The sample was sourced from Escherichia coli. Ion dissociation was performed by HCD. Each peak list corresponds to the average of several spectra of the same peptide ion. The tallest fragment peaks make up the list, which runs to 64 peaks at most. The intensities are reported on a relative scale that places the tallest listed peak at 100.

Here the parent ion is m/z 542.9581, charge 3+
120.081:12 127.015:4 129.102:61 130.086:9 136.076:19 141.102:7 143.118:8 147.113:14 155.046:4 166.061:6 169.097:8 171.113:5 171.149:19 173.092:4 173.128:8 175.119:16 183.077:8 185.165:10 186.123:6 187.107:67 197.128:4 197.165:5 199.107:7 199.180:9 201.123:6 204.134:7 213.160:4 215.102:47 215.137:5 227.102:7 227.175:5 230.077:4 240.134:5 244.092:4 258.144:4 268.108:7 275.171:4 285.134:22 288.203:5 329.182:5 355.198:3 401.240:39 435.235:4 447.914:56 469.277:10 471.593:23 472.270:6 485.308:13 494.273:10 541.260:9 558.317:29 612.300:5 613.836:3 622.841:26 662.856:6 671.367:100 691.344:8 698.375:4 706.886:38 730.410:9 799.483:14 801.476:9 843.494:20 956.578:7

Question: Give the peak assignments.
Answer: y1 175.12 | y3 435.24 | y6 801.48 | y6^2 401.24 | y8^2 494.27 | y9^2 558.32 | y10^2 622.84 | y11^2 671.37 | y11^3 447.91 | y12^2 706.89 | y12^3 471.59 | b2 215.10 | y10-H2O^2 613.84 | y11-NH3^2 662.86 | y12-NH3^2 698.38 | a2 187.11 | a3 258.14 | internal-AP-CO 141.10 | internal-VA-CO 143.12 | internal-AP 169.10 | internal-VA 171.11 | internal-PE-CO 199.11 | internal-PE 227.10 | internal-EKA 329.18 | internal-PEK 355.20 | internal-PEKAD 541.26 | immonium Y 136.08

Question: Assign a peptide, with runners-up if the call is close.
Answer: DVAPEKADLPRPYR
ID confidence: 99%
Next best: none